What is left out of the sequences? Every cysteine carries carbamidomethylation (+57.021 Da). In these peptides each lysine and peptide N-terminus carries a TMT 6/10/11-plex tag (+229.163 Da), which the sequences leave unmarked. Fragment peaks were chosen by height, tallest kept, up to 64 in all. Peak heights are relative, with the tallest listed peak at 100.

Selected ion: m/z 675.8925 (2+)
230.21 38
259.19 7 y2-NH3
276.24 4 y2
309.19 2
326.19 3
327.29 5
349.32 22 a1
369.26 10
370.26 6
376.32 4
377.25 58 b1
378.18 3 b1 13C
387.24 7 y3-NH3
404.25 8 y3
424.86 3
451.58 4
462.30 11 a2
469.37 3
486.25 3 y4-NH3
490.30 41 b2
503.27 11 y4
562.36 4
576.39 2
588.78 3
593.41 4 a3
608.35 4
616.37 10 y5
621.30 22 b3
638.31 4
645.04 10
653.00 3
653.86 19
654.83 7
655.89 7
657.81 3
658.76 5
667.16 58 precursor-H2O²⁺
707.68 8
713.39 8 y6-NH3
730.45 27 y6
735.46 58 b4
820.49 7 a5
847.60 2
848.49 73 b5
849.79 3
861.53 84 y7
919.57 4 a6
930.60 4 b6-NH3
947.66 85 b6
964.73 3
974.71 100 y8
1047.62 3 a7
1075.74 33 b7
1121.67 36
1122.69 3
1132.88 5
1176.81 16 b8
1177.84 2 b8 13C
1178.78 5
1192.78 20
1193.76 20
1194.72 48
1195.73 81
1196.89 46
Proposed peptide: FIMNLVQTR 0.99
Chemical formula: C58[13C]4H104N15[15N]O15S
Theoretical neutral mass: 1349.7692 Da
Mass error: +0.9 ppm
Bonds covered: 8 of 8
Protein match: Polyadenylate-binding protein (PAPYR_3454, A0ABQ8UML7)
Position in protein: 892-900
Taxon: Paratrimastix pyriformis
Observed mass: 1349.770 Da
Order taken from the database: none

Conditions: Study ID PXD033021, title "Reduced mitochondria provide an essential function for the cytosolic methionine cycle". Sample source (organism): Paratrimastix pyriformis. Sample conditions: material: cells; tmt channels: differential centrifugation subcellular fractions (LOPIT). The digestion used trypsin. These are CID spectra acquired on Orbitrap Fusion. Fragment m/z values are accurate only to about 0.5.